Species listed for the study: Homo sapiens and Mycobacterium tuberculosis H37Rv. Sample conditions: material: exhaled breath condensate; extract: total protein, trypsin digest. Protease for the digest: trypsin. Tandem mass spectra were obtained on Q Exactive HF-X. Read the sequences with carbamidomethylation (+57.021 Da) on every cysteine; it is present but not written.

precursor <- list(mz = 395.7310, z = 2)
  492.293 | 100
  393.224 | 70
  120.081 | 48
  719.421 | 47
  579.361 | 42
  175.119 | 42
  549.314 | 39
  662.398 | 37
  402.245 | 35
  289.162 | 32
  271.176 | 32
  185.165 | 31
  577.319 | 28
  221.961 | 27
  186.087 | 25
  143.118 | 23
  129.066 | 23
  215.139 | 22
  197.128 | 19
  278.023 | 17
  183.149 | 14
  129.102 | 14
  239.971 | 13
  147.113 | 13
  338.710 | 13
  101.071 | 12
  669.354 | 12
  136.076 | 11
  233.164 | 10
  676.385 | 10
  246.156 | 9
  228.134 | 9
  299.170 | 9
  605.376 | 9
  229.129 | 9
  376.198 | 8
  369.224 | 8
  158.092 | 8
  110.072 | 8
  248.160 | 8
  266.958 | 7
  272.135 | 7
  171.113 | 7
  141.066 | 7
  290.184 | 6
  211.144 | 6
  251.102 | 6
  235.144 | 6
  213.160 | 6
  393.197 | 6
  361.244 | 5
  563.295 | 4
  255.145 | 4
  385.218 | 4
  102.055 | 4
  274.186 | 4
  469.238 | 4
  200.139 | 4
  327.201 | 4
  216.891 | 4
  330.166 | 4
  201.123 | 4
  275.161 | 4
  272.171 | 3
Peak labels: 175.12 is y1 +R; 246.16 is y2 +A; 393.22 is y3 +F; 492.29 is y4 +V; 605.38 is y5 +L; 662.40 is y6 +G; 719.42 is y7 +G; 129.07 is b2 +AG; 186.09 is b3 +G; 299.17 is b4 +L; 229.13 is y2-17; 376.20 is y3-17; 101.07 is a2; 158.09 is a3; 271.18 is a4; 143.12 is internal GL-28; 171.11 is internal GL; 185.17 is internal LV-28; 213.16 is internal LV; 228.13 is internal GGL; 327.20 is internal GGLV; 120.08 is imm F
Leading candidate: AGGLVFAR
Match probability: 0.99
Not ruled out: none close
PTMs: none
Theoretical neutral mass: 789.4497 Da
Backbone bonds with an ion: 7 of 7
Protein: Alkyl hydroperoxide reductase Rv2159c (Rv2159c, O06218)
Protein positions: 180-187
Taxon: Mycobacterium tuberculosis
Observed mass: 789.447 Da